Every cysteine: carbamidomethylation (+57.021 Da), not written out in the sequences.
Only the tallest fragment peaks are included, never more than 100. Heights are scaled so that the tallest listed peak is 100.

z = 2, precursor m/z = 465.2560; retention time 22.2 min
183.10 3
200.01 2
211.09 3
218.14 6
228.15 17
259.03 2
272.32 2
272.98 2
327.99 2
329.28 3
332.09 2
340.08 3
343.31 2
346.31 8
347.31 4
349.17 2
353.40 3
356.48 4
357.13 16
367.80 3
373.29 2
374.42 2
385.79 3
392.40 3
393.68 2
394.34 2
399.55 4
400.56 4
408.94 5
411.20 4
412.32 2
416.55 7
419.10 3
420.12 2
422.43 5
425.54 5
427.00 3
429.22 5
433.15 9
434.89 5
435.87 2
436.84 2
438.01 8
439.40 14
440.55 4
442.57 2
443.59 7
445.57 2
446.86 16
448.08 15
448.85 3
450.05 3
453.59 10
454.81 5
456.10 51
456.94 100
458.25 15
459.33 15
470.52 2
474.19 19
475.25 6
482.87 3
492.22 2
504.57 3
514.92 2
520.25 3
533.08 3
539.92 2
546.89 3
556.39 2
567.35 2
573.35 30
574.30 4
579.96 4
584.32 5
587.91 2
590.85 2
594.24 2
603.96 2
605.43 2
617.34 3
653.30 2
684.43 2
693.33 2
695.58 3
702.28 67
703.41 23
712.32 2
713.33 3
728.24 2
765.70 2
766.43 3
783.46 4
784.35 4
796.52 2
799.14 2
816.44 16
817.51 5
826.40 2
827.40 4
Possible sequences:
1) INEVQQAK 0.99
Mods: none | Calculated monoisotopic mass: 928.4978 Da | Error: -0.4 ppm | Cleavages seen: 7 of 7 | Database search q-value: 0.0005
Fragment ions: 218.14 [y2], 346.31 [y3], 474.19 [y4], 573.35 [y5], 702.28 [y6], 816.44 [y7], 228.15 [b2], 357.13 [b3], 584.32 [b5], 783.46 [b7], 211.09 [b2-NH3], 340.08 [b3-NH3], 766.43 [b7-NH3], 456.10 [prec-H2O^2], 475.25 [y4+i], 574.30 [y5+i], 703.41 [y6+i], 817.51 [y7+i]

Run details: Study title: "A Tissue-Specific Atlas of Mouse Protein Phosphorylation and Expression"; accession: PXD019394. Biological source: Mus musculus. Experimental condition: run type: fraction series; material: testis; extract: phosphopeptides, SCX-IMAC enrichment; fraction: 8. Proteins were digested with trypsin. Precursors were fragmented using CID; instrument: LTQ Orbitrap. Fragment m/z values are accurate only to about 0.5.